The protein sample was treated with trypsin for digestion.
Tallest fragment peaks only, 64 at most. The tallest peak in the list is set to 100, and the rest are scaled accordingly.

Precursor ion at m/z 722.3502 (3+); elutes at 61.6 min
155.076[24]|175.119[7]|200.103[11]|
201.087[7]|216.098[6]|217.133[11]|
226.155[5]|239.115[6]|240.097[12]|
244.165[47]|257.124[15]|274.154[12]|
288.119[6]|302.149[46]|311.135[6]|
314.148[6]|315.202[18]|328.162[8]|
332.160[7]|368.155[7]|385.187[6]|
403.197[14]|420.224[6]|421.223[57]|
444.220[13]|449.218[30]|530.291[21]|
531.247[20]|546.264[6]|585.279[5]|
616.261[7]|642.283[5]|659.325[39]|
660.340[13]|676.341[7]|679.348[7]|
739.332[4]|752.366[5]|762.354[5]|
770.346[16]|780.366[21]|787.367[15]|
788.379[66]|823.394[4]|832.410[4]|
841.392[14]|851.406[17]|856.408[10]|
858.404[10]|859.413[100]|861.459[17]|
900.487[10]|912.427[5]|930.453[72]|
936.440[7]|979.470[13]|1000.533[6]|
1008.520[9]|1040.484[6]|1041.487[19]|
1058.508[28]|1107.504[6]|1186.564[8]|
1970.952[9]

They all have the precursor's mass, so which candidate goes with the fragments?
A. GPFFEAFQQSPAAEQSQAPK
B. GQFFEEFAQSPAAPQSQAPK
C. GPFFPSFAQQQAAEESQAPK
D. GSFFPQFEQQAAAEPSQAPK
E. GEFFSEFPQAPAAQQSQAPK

C (GPFFPSFAQQQAAEESQAPK). Matched b and y ions stand at 5 for A, 3 for B, 14 for C, 3 for D and 3 for E.

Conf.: 0.99
What each peak is:
m/z 244.165: y2
m/z 315.202: y3
m/z 530.291: y5
m/z 788.379: y7
m/z 859.413: y8
m/z 930.453: y9
m/z 1058.508: y10
m/z 1186.564: y11
m/z 302.149: b3
m/z 449.218: b4
m/z 546.264: b5
m/z 780.366: b7
m/z 851.406: b8
m/z 979.470: b9
m/z 226.155: y2-H2O
m/z 1041.487: y10-NH3
m/z 585.279: y11-NH3++
m/z 762.354: b7-H2O
m/z 274.154: a3
m/z 421.223: a4
m/z 200.103: internal AQ
m/z 201.087: internal AE
m/z 216.098: internal SQ
m/z 257.124: internal QQ
m/z 314.148: internal FPS-H2O
m/z 328.162: internal AQQ
m/z 332.160: internal FPS
m/z 403.197: internal PSFA